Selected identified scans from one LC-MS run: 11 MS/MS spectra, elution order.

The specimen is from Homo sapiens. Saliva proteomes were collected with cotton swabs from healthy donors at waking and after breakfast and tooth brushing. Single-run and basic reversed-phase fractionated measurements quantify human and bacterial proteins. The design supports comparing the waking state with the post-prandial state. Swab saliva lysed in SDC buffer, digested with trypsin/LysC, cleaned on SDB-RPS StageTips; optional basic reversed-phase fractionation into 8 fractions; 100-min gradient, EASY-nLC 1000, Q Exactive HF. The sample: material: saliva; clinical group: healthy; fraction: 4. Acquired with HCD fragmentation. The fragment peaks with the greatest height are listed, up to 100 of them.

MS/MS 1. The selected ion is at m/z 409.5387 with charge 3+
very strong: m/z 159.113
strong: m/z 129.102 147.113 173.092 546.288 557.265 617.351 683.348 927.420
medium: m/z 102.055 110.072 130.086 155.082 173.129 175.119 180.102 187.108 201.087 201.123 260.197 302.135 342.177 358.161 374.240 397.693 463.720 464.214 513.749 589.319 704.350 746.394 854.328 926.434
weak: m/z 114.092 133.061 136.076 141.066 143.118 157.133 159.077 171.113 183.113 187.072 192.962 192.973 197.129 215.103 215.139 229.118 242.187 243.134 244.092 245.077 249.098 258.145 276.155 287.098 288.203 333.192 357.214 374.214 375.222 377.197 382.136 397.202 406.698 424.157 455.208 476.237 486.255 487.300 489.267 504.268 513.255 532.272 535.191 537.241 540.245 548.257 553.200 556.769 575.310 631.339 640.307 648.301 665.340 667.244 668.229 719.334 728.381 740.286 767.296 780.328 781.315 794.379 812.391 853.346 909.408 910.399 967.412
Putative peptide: ISVDQ[+0.9840]HGDNLK
Confidence: almost certain, 99%
Assigned peaks: {"147.113": "y1+", "260.197": "y2+", "374.240": "y3+", "489.267": "y4+", "546.288": "y5+", "683.348": "y6+", "342.177": "y6++", "812.391": "y7+", "406.698": "y7++", "927.420": "y8+", "464.214": "y8++", "513.749": "y9++", "557.265": "y10++", "201.123": "b2+", "967.412": "b9+", "129.102": "y1-H2O+", "130.086": "y1-NH3+", "242.187": "y2-H2O+", "357.214": "y3-NH3+", "665.340": "y6-H2O+", "794.379": "y7-H2O+", "397.693": "y7-H2O++", "909.408": "y8-H2O+", "910.399": "y8-NH3+", "455.208": "y8-H2O++", "548.257": "y10-H2O++", "183.113": "b2-H2O+", "173.129": "a2+", "287.098": "internal GDN", "302.135": "internal SVD", "382.136": "internal DQ[+0.9840]H", "424.157": "internal HGDN", "110.072": "Imm-H"}

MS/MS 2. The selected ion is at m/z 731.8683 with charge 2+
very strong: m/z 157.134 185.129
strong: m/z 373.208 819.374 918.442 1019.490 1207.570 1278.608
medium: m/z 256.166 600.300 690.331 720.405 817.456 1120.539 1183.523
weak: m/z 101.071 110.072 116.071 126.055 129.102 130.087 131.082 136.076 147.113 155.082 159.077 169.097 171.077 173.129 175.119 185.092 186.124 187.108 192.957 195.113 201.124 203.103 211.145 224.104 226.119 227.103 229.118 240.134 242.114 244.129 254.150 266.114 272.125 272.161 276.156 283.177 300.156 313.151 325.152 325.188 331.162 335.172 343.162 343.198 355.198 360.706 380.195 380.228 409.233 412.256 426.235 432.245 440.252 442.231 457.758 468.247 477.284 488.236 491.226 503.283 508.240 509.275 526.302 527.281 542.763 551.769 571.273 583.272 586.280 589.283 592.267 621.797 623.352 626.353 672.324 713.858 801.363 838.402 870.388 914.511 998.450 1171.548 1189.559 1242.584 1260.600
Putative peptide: AIASTTVETTDPEK
Confidence: almost certain, 99%
Assigned peaks: {"147.113": "y1+", "276.156": "y2+", "373.208": "y3+", "488.236": "y4+", "589.283": "y5+", "690.331": "y6+", "819.374": "y7+", "918.442": "y8+", "1019.490": "y9+", "1120.539": "y10+", "1207.570": "y11+", "1278.608": "y12+", "185.129": "b2+", "256.166": "b3+", "343.198": "b4+", "129.102": "y1-H2O+", "130.087": "y1-NH3+", "355.198": "y3-H2O+", "571.273": "y5-H2O+", "672.324": "y6-H2O+", "801.363": "y7-H2O+", "551.769": "y10-H2O++", "1189.559": "y11-H2O+", "1260.600": "y12-H2O+", "325.188": "b4-H2O+", "426.235": "b5-H2O+", "527.281": "b6-H2O+", "626.353": "b7-H2O+", "157.134": "a2+", "131.082": "internal AS-CO", "159.077": "internal AS", "173.129": "internal TV-CO", "185.092": "internal TT-H2O", "201.124": "internal TV", "203.103": "internal TT", "227.103": "internal PE", "229.118": "internal VE", "254.150": "internal IAS-H2O", "272.161": "internal IAS"}

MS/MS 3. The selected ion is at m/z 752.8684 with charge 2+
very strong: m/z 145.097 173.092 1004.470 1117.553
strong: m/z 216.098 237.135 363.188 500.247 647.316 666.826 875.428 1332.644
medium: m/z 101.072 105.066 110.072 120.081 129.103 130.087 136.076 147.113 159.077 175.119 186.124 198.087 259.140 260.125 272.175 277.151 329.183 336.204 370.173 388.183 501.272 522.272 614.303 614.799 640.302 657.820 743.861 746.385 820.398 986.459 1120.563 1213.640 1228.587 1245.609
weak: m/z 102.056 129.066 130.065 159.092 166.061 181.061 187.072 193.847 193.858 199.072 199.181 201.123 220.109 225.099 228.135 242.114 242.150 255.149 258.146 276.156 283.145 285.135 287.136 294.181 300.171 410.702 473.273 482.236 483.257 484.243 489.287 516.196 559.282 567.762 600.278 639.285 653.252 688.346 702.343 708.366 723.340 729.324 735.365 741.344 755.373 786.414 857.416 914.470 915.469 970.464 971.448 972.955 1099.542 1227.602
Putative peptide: TASQLEEVFHSEK
Confidence: almost certain, 99%
Assigned peaks: {"147.113": "y1+", "276.156": "y2+", "363.188": "y3+", "500.247": "y4+", "647.316": "y5+", "746.385": "y6+", "875.428": "y7+", "1004.470": "y8+", "1117.553": "y9+", "559.282": "y9++", "1245.609": "y10+", "1332.644": "y11+", "666.826": "y11++", "702.343": "y12++", "173.092": "b2+", "260.125": "b3+", "388.183": "b4+", "501.272": "b5+", "129.103": "y1-H2O+", "130.087": "y1-NH3+", "258.146": "y2-H2O+", "482.236": "y4-H2O+", "857.416": "y7-H2O+", "986.459": "y8-H2O+", "1099.542": "y9-H2O+", "1227.602": "y10-H2O+", "1228.587": "y10-NH3+", "614.303": "y10-H2O++", "614.799": "y10-NH3++", "657.820": "y11-H2O++", "242.114": "b3-H2O+", "370.173": "b4-H2O+", "483.257": "b5-H2O+", "484.243": "b5-NH3+", "741.344": "b7-H2O+", "145.097": "a2+", "473.273": "a5+", "743.861": "prec-H2O++", "159.077": "internal AS", "198.087": "internal SQ-H2O", "216.098": "internal SQ", "225.099": "internal HS", "242.150": "internal QL", "285.135": "internal FH", "287.136": "internal ASQ", "329.183": "internal SQL", "101.072": "Imm-Q", "102.056": "Imm-E", "110.072": "Imm-H", "120.081": "Imm-F"}

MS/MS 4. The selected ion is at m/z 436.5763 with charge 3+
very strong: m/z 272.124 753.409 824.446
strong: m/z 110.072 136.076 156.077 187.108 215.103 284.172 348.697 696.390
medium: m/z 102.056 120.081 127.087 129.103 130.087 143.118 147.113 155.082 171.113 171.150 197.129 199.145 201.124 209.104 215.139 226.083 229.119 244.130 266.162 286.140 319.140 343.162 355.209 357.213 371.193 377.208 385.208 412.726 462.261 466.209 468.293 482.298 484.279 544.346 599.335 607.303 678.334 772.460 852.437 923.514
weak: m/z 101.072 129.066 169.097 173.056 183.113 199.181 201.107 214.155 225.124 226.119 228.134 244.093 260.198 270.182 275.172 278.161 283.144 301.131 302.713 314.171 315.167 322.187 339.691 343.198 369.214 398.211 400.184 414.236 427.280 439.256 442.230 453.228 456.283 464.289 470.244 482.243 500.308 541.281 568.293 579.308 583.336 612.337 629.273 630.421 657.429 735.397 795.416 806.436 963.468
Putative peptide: IGDVVAGPMLAHK
Confidence: almost certain, 99%
Assigned peaks: {"147.113": "y1+", "284.172": "y2+", "355.209": "y3+", "468.293": "y4+", "599.335": "y5+", "696.390": "y6+", "348.697": "y6++", "753.409": "y7+", "377.208": "y7++", "824.446": "y8+", "412.726": "y8++", "923.514": "y9+", "462.261": "y9++", "171.113": "b2+", "286.140": "b3+", "385.208": "b4+", "484.279": "b5+", "612.337": "b7+", "129.103": "y1-H2O+", "130.087": "y1-NH3+", "266.162": "y2-H2O+", "143.118": "a2+", "357.213": "a4+", "456.283": "a5+", "226.119": "internal AGP", "228.134": "internal VAG", "270.182": "internal VVA", "272.124": "internal GDV", "314.171": "internal DVV", "322.187": "internal LAH", "371.193": "internal GDVV", "453.228": "internal MLAH", "110.072": "Imm-H"}

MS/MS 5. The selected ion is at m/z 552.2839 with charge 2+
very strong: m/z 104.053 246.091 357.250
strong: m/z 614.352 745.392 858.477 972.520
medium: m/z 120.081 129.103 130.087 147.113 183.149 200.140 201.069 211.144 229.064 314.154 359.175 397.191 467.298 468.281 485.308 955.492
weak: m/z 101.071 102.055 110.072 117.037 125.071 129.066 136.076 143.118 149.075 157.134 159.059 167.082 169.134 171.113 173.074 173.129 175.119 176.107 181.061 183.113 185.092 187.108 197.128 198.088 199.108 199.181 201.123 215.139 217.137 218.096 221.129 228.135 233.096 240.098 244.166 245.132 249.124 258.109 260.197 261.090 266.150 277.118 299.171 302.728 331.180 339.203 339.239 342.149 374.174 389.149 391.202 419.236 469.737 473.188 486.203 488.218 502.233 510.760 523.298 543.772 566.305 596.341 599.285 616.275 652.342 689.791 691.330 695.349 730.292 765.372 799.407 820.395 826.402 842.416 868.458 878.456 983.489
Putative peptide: MNLMEQPIK
Confidence: almost certain, 99%
Assigned peaks: {"147.113": "y1+", "260.197": "y2+", "357.250": "y3+", "485.308": "y4+", "614.352": "y5+", "745.392": "y6+", "858.477": "y7+", "972.520": "y8+", "246.091": "b2+", "359.175": "b3+", "129.103": "y1-H2O+", "130.087": "y1-NH3+", "339.239": "y3-H2O+", "467.298": "y4-H2O+", "468.281": "y4-NH3+", "596.341": "y5-H2O+", "955.492": "y8-NH3+", "229.064": "b2-NH3+", "342.149": "b3-NH3+", "473.188": "b4-NH3+", "730.292": "b6-NH3+", "218.096": "a2+", "331.180": "a3+", "543.772": "prec-NH3++", "183.149": "internal PI-CO", "200.140": "internal NL-CO", "211.144": "internal PI", "217.137": "internal LM-CO", "228.135": "internal NL", "233.096": "internal ME-CO", "240.098": "internal EQ-H2O", "245.132": "internal LM", "258.109": "internal EQ", "261.090": "internal ME", "339.203": "internal QPI", "374.174": "internal LME", "389.149": "internal MEQ", "486.203": "internal MEQP", "488.218": "internal NLME", "502.233": "internal LMEQ", "101.071": "Imm-Q", "102.055": "Imm-E", "104.053": "Imm-M"}

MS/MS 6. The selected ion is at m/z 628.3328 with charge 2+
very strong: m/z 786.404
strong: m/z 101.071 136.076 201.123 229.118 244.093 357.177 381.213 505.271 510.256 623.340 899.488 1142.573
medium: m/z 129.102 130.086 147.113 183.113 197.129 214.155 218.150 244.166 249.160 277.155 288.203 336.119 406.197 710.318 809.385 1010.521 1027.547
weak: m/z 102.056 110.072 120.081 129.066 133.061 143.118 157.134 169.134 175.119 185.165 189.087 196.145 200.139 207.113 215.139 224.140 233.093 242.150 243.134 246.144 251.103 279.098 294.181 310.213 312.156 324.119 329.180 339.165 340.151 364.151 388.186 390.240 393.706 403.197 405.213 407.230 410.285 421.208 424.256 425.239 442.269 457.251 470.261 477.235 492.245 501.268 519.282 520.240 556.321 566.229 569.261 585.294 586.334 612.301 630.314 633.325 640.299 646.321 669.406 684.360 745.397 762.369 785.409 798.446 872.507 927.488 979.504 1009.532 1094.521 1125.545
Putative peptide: IDQLYLEYAK
Confidence: almost certain, 99%
Assigned peaks: {"147.113": "y1+", "218.150": "y2+", "381.213": "y3+", "510.256": "y4+", "623.340": "y5+", "786.404": "y6+", "393.706": "y6++", "899.488": "y7+", "1027.547": "y8+", "1142.573": "y9+", "229.118": "b2+", "357.177": "b3+", "470.261": "b4+", "633.325": "b5+", "129.102": "y1-H2O+", "130.086": "y1-NH3+", "200.139": "y2-H2O+", "492.245": "y4-H2O+", "1009.532": "y8-H2O+", "1010.521": "y8-NH3+", "505.271": "y8-H2O++", "1125.545": "y9-NH3+", "339.165": "b3-H2O+", "340.151": "b3-NH3+", "201.123": "a2+", "329.180": "a3+", "442.269": "a4+", "214.155": "internal QL-CO", "215.139": "internal LE-CO", "242.150": "internal QL", "243.134": "internal LE", "244.093": "internal DQ", "249.160": "internal LY-CO", "277.155": "internal LY", "364.151": "internal EYA", "388.186": "internal YLE-H2O", "390.240": "internal LYL", "405.213": "internal QLY", "406.197": "internal YLE", "477.235": "internal LEYA", "519.282": "internal LYLE", "520.240": "internal DQLY", "569.261": "internal YLEY", "101.071": "Imm-Q", "102.056": "Imm-E", "136.076": "Imm-Y"}
Probable co-eluting peptide: YDGLVGM[+15.9949]FDPK/2 at m/z 629.30, with y2+ 244.166, b2+ 279.098, b3+ 336.119, y6+ 710.318, y7+ 809.385, y10+ 1094.521

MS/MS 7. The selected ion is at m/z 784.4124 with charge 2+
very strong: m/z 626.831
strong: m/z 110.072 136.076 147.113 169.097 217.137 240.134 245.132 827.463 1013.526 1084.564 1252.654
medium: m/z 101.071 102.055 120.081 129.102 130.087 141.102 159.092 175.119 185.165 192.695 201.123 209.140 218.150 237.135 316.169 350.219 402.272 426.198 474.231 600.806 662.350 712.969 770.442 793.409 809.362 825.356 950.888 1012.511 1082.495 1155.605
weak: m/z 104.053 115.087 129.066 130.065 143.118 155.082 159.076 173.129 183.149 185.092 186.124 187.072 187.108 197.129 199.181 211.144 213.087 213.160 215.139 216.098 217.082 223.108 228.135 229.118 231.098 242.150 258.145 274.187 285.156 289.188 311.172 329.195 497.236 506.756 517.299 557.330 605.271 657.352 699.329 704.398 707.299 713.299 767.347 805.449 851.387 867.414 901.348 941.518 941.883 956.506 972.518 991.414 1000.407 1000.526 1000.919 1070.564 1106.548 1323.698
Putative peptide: MLAPAAGEGPGVDLAAK
Confidence: almost certain, 99%
Assigned peaks: {"147.113": "y1+", "218.150": "y2+", "289.188": "y3+", "402.272": "y4+", "517.299": "y5+", "770.442": "y8+", "827.463": "y9+", "956.506": "y10+", "1013.526": "y11+", "1084.564": "y12+", "1155.605": "y13+", "1252.654": "y14+", "626.831": "y14++", "1323.698": "y15+", "662.350": "y15++", "245.132": "b2+", "316.169": "b3+", "129.102": "y1-H2O+", "130.087": "y1-NH3+", "201.123": "y2-NH3+", "217.137": "a2+", "240.134": "internal APA", "311.172": "internal APAA", "426.198": "internal PAAGE", "102.055": "Imm-E", "104.053": "Imm-M"}

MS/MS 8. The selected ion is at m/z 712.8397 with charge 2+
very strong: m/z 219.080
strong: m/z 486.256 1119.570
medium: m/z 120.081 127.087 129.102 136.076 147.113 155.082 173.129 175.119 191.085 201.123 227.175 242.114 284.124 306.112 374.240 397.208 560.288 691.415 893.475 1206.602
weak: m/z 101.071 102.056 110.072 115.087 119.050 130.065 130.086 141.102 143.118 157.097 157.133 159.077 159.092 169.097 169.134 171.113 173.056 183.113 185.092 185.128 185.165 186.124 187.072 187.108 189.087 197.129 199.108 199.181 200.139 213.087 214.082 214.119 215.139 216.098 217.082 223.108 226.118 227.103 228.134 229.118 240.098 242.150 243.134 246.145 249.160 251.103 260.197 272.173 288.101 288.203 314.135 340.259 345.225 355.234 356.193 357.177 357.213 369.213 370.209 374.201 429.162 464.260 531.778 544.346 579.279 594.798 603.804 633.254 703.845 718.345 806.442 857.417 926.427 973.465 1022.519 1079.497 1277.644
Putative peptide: M[+15.9949]ASPESDFGINLK
Confidence: almost certain, 99%
Assigned peaks: {"147.113": "y1+", "260.197": "y2+", "374.240": "y3+", "544.346": "y5+", "691.415": "y6+", "806.442": "y7+", "893.475": "y8+", "1022.519": "y9+", "1119.570": "y10+", "560.288": "y10++", "1206.602": "y11+", "603.804": "y11++", "1277.644": "y12+", "219.080": "b2+", "306.112": "b3+", "129.102": "y1-H2O+", "130.086": "y1-NH3+", "357.213": "y3-NH3+", "594.798": "y11-H2O++", "155.082": "b2-CH4SO+", "242.114": "b3-CH4SO+", "288.101": "b3-H2O+", "191.085": "a2+", "143.118": "internal GI-CO", "157.097": "internal SP-CO", "159.077": "internal AS", "171.113": "internal GI", "185.092": "internal SP", "189.087": "internal ES-CO", "199.108": "internal PE-CO", "200.139": "internal IN-CO", "217.082": "internal ES", "227.103": "internal PE", "228.134": "internal IN", "314.135": "internal SPE", "429.162": "internal PESD", "633.254": "internal PESDFG", "102.056": "Imm-E", "120.081": "Imm-F"}

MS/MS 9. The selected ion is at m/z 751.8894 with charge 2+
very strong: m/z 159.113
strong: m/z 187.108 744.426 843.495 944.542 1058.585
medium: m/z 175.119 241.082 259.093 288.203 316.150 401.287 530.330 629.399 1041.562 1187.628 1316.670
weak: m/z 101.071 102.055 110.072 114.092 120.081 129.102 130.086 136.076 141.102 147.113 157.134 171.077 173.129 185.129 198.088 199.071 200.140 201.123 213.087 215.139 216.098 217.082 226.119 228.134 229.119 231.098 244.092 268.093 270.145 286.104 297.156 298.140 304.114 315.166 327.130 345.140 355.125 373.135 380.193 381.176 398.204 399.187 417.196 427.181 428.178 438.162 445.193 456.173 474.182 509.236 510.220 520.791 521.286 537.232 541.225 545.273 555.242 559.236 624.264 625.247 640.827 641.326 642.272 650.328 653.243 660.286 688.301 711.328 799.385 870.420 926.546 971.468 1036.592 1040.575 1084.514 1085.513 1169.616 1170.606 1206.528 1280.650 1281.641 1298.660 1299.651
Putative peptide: SVEENTVDVEILR
Confidence: almost certain, 99%
Assigned peaks: {"175.119": "y1+", "288.203": "y2+", "401.287": "y3+", "530.330": "y4+", "629.399": "y5+", "744.426": "y6+", "843.495": "y7+", "944.542": "y8+", "1058.585": "y9+", "1187.628": "y10+", "1316.670": "y11+", "187.108": "b2+", "316.150": "b3+", "445.193": "b4+", "559.236": "b5+", "660.286": "b6+", "1040.575": "y9-H2O+", "1041.562": "y9-NH3+", "520.791": "y9-H2O++", "521.286": "y9-NH3++", "1169.616": "y10-H2O+", "1170.606": "y10-NH3+", "1298.660": "y11-H2O+", "1299.651": "y11-NH3+", "650.328": "y11-NH3++", "298.140": "b3-H2O+", "427.181": "b4-H2O+", "541.225": "b5-H2O+", "642.272": "b6-H2O+", "159.113": "a2+", "417.196": "a4+", "173.129": "internal TV-CO", "198.088": "internal NT-H2O", "201.123": "internal TV", "216.098": "internal NT", "229.119": "internal VE", "231.098": "internal EE-CO", "241.082": "internal EE-H2O", "244.092": "internal EN", "259.093": "internal EE", "297.156": "internal NTV-H2O", "315.166": "internal NTV", "327.130": "internal ENT-H2O", "345.140": "internal ENT", "355.125": "internal EEN-H2O", "373.135": "internal EEN", "474.182": "internal EENT", "102.055": "Imm-E"}

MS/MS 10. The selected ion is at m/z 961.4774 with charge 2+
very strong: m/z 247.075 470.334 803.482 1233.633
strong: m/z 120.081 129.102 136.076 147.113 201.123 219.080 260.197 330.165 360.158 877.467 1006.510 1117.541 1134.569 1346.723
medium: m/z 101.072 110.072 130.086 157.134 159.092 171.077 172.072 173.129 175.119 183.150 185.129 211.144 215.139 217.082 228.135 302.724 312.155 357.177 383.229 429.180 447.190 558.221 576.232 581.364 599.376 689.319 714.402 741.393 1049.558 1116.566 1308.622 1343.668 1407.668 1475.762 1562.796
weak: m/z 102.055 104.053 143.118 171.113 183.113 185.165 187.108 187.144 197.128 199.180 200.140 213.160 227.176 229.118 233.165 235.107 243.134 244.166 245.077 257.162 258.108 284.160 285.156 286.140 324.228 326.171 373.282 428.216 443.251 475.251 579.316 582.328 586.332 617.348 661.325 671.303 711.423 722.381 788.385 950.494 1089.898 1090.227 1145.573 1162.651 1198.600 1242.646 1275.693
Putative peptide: DMLSELVQEYDEPILK
Confidence: almost certain, 99%
Assigned peaks: {"147.113": "y1+", "260.197": "y2+", "373.282": "y3+", "470.334": "y4+", "599.376": "y5+", "714.402": "y6+", "877.467": "y7+", "1006.510": "y8+", "1134.569": "y9+", "1233.633": "y10+", "1346.723": "y11+", "1475.762": "y12+", "1562.796": "y13+", "247.075": "b2+", "360.158": "b3+", "447.190": "b4+", "576.232": "b5+", "689.319": "b6+", "788.385": "b7+", "129.102": "y1-H2O+", "130.086": "y1-NH3+", "581.364": "y5-H2O+", "1116.566": "y9-H2O+", "1117.541": "y9-NH3+", "429.180": "b4-H2O+", "558.221": "b5-H2O+", "671.303": "b6-H2O+", "219.080": "a2+", "661.325": "a6+", "173.129": "internal LS-CO", "183.113": "internal LS-H2O", "183.150": "internal PI-CO", "185.165": "internal LV-CO", "199.180": "internal IL-CO", "200.140": "internal VQ-CO", "201.123": "internal LS", "211.144": "internal PI", "213.160": "internal LV", "215.139": "internal EL-CO", "217.082": "internal SE", "227.176": "internal IL", "228.135": "internal VQ", "243.134": "internal EL", "245.077": "internal DE", "258.108": "internal QE", "312.155": "internal LSE-H2O", "324.228": "internal PIL", "330.165": "internal LSE", "357.177": "internal VQE", "443.251": "internal LSEL", "101.072": "Imm-Q", "102.055": "Imm-E", "104.053": "Imm-M", "136.076": "Imm-Y"}

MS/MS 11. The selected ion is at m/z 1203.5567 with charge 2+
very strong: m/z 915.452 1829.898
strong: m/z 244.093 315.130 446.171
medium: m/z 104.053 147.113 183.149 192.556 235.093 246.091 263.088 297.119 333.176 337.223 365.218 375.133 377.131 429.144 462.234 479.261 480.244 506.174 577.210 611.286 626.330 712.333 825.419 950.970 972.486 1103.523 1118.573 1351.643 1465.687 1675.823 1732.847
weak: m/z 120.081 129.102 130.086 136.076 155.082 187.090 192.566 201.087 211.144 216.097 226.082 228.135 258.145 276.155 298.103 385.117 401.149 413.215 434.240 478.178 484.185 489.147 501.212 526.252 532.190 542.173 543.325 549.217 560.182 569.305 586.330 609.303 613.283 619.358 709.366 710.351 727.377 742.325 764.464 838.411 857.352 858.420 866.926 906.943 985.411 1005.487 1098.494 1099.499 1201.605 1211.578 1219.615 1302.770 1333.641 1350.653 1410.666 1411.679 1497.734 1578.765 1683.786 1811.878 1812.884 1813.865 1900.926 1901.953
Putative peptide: MMNEAPGPINFTMFLTMFGEK
Confidence: almost certain, 99%
Assigned peaks: {"147.113": "y1+", "276.155": "y2+", "333.176": "y3+", "480.244": "y4+", "611.286": "y5+", "712.333": "y6+", "825.419": "y7+", "972.486": "y8+", "1103.523": "y9+", "1351.643": "y11+", "1465.687": "y12+", "1578.765": "y13+", "1675.823": "y14+", "838.411": "y14++", "1732.847": "y15+", "866.926": "y15++", "1829.898": "y16+", "915.452": "y16++", "1900.926": "y17+", "950.970": "y17++", "263.088": "b2+", "377.131": "b3+", "506.174": "b4+", "577.210": "b5+", "129.102": "y1-H2O+", "130.086": "y1-NH3+", "258.145": "y2-H2O+", "462.234": "y4-H2O+", "1333.641": "y11-H2O+", "858.420": "y15-NH3++", "1811.878": "y16-H2O+", "1812.884": "y16-NH3+", "906.943": "y16-NH3++", "489.147": "b4-NH3+", "560.182": "b5-NH3+", "235.093": "a2+", "478.178": "a4+", "549.217": "a5+", "155.082": "internal PG", "183.149": "internal PI-CO", "201.087": "internal EA", "211.144": "internal PI", "216.097": "internal NE-CO", "226.082": "internal NE-H2O", "228.135": "internal IN", "244.093": "internal NE", "246.091": "internal MN", "297.119": "internal NEA-H2O", "315.130": "internal NEA", "365.218": "internal PGPI", "375.133": "internal MNE", "446.171": "internal MNEA", "479.261": "internal PGPIN", "626.330": "internal PGPINF", "104.053": "Imm-M", "120.081": "Imm-F"}